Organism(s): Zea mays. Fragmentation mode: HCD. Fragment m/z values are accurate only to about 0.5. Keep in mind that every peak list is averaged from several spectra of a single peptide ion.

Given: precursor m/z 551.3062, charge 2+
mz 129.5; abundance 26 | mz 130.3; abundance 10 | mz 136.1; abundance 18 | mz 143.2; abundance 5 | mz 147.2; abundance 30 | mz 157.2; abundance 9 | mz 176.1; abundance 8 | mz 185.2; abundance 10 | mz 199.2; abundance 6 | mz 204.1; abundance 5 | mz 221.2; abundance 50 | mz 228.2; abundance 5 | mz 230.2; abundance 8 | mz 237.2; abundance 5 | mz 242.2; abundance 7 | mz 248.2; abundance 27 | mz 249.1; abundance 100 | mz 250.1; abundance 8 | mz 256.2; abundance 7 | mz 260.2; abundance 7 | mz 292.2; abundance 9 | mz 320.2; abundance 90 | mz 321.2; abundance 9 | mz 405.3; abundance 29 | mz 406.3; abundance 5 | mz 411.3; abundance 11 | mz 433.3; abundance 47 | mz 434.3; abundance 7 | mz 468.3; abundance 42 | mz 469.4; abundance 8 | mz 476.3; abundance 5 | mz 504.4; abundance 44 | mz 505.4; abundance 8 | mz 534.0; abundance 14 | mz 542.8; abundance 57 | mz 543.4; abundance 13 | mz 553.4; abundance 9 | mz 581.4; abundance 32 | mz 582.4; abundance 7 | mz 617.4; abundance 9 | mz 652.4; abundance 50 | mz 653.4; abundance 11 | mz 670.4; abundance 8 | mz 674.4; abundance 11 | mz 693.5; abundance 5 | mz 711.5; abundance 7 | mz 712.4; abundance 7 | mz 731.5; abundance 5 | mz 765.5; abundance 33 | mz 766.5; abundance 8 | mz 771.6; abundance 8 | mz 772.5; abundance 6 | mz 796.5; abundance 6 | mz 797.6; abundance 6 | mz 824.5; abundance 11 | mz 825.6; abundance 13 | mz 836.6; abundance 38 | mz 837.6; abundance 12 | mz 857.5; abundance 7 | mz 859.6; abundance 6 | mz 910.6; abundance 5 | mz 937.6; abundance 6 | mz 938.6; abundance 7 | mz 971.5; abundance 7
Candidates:
1. QHALAIGYTK, probability 0.99
Modifications: none; Monoisotopic mass: 1100.5978 Da; Explained intensity: 66%; Bonds covered: 8 of 9; Stretches of unproven order: Q1-H2
Fragment annotation: 136.1 imm. Y, 147.2 y(1), 230.2 y(2)-H2O, 248.2 y(2), 249.1 b(2)-NH3, 320.2 b(3)-NH3, 411.3 y(3), 433.3 b(4)-NH3, 434.3 b(4)-NH3 isotope, 468.3 y(4), 469.4 y(4) isotope, 504.4 b(5)-NH3, 505.4 b(5)-NH3 isotope, 542.8 precursor-H2O++, 581.4 y(5), 582.4 y(5) isotope, 617.4 b(6)-NH3, 652.4 y(6), 653.4 y(6) isotope, 674.4 b(7)-NH3, 765.5 y(7), 766.5 y(7) isotope, 836.6 y(8), 837.6 y(8) isotope, 937.6 b(9)-H2O, 938.6 b(9)-NH3